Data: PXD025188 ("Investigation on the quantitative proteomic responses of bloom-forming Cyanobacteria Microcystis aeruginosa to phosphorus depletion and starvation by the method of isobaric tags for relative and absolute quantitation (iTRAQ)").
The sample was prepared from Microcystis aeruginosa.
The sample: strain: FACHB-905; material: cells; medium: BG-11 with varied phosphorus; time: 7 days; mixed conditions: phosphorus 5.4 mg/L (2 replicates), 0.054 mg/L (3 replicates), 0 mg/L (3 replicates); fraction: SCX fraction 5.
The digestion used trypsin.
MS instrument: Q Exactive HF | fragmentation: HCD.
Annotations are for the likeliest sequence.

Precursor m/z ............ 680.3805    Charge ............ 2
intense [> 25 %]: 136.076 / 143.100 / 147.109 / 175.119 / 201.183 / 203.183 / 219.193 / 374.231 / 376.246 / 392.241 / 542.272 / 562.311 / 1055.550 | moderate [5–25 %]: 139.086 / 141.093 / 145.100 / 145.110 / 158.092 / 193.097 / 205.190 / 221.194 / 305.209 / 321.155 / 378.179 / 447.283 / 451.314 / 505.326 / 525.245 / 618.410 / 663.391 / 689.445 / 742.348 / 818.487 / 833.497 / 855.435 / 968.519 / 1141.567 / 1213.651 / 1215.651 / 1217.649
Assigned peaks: 175.119 (y1 +R), 542.272 (y4 +FGY), 742.348 (y6 +AE), 855.435 (y7 +L), 968.519 (y8 +L), 392.241 (b1 +(+304.21)-S), 505.326 (b2 +L), 618.410 (b3 +L), 689.445 (b4 +A), 818.487 (b5 +E), 158.092 (y1-NH3), 321.155 (y2-NH3), 378.179 (y3-NH3), 525.245 (y4-NH3), 136.076 (immonium Y), 305.209 (whole tag)
Putative IDs: {"(+304.21)-SLLAEFGYR": "confident"}
PTMs: an iTRAQ 8-plex tag on the N-terminus | Formula: C56[13C]7H98N15[15N]O17 | Theoretical neutral mass: 1358.7501 Da | Precursor mass error: -2.7 ppm | Share of listed intensity explained: 41% | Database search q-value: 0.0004 | From protein: GTPase Era (era, B0JVJ7) | Position in protein: 307-315